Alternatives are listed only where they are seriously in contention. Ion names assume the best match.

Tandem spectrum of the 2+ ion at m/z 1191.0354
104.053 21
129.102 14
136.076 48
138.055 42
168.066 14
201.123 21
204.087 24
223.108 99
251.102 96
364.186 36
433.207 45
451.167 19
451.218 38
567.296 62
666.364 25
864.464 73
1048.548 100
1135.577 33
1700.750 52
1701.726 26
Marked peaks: 567.296 = y4; 666.364 = y5 +V; 864.464 = y7 +PT; 1048.548 = y9 +PS; 1135.577 = y10 +S; 1700.750 = y15; 251.102 = b2 +SY; 364.186 = b3 +L; 451.218 = b4 +S; 129.102 = y1-18; 433.207 = b4-18; 223.108 = a2; 201.123 = LS internal; 104.053 = M immonium; 136.076 = Y immonium
Shortlist:
- SYLSMVGSC(+57.02)C(+57.02)TSPSPTVC(+57.02)FLK (90%)
PTMs: carbamidomethylation on C9, carbamidomethylation on C10 and carbamidomethylation on C18 | Elemental formula: C101H161N25O33S4 | Monoisotopic mass: 2380.0571 Da | Precursor mass error: -0.4 ppm | Bond coverage: 9 of 20 | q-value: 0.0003 | Observed mass: 2380.056 Da | Order not fixed by the main ion series: S1-Y2, M5-V6, G7-T11, P13-S14, P15-T16, C18-K21

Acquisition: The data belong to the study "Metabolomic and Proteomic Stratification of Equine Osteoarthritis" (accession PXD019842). Source species: Equus caballus. Experimental condition: material: synovial fluid; extract: ProteoMiner depleted. Protease for the digest: trypsin. Instrument for these spectra: Q Exactive.